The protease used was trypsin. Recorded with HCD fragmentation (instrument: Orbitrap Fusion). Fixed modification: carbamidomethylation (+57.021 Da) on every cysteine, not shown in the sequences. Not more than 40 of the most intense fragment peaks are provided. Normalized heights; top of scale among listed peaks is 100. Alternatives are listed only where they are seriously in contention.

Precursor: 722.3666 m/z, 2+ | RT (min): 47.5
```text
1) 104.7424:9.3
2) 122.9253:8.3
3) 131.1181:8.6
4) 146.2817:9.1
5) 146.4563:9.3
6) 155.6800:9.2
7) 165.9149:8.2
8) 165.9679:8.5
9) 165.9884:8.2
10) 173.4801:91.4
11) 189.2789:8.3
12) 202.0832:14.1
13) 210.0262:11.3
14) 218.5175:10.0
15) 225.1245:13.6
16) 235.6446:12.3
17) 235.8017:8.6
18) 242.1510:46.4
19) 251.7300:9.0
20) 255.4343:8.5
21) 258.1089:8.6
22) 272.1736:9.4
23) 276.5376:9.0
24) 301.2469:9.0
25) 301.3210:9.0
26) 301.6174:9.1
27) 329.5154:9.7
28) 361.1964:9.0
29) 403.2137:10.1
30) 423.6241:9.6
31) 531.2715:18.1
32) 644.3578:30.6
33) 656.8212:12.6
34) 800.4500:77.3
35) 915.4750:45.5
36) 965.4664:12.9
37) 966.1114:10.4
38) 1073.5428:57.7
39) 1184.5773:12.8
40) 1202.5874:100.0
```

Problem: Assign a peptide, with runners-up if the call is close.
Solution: IQEGTN(+0.98)GVIQMPR, 0.99

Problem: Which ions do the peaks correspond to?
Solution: 1202.5874 y11, 800.4500 y7, 1073.5428 y10, 242.1510 b2, 915.4750 y8, 644.3578 y5, 531.2715 y4, 225.1245 b2-NH3, 1184.5773 y11-H2O, 656.8212 y12-H2O²⁺, 403.2137 y3, 272.1736 y2, 258.1089 int. QE

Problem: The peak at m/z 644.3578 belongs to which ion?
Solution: That's y5 at m/z 644.3578, in other words the last 5 residues (IQMPR), charge 1+.

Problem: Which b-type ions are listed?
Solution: b2.

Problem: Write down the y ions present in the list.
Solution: y2, y3, y4, y5, y7, y8, y10 and y11.

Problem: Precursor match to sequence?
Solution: The theoretical m/z is 722.3667, which gives an error of -0.1 ppm.